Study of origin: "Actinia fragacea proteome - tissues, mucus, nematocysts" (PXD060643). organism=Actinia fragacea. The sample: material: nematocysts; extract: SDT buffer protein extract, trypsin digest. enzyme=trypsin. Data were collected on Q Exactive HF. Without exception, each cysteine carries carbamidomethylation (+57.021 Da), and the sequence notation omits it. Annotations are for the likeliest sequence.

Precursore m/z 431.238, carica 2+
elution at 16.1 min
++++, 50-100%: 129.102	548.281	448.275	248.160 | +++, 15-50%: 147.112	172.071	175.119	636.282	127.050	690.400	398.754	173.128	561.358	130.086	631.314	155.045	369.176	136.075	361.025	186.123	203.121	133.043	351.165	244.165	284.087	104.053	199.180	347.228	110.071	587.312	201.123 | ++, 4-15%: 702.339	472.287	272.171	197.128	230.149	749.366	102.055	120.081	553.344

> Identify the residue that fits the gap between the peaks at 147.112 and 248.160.
The residue matching the gap of 101.048 is threonine (T), residue mass 101.048.

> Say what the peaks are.
147.11: y1 | 248.16: y2 | 347.23: y3 | 448.28: y4 | 561.36: y5 | 690.40: y6 | 172.07: b2 | 129.10: y1-18 | 130.09: y1-17 | 230.15: y2-18 | 155.05: b2-17 | 284.09: b3-17 | 102.06: imm E

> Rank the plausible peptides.
GNELTVTK
Reliability: confident

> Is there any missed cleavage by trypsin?
The peptide contains none.